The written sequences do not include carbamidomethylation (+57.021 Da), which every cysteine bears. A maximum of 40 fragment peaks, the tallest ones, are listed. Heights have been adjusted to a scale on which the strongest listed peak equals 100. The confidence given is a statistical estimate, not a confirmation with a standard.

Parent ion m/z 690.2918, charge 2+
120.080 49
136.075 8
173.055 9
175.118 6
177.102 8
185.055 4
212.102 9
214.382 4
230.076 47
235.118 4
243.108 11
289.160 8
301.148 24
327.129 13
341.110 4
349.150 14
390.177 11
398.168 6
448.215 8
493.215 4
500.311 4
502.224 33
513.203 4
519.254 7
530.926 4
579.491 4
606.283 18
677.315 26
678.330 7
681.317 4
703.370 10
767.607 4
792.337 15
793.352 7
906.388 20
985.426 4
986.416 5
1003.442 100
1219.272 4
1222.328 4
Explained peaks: 175.118 -> y1 | 289.160 -> y2 | 519.254 -> y4 | 606.283 -> y5 | 677.315 -> y6 | 906.388 -> y8 | 1003.442 -> y9 | 502.224 -> y9^2 | 173.055 -> b2 | 230.076 -> b3 | 985.426 -> y9-H2O | 986.416 -> y9-NH3 | 493.215 -> y9-H2O^2 | 212.102 -> int PN | 327.129 -> int PND | 398.168 -> int PNDA | 120.080 -> imm. F
Ranked matches: {"DGGFPNDASTENR": "very strong, 99%"}
PTMs: none
Chemical formula: C55H82N18O24
Theoretical neutral mass: 1378.5749 Da
Precursor error: -4.3 ppm
Share of listed intensity explained: 68%
Order taken from the database: D1-G2, N6-D7, T10-E11

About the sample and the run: The sample: run type: standard. Fragmentation was carried out by HCD. Material: synthetic peptides.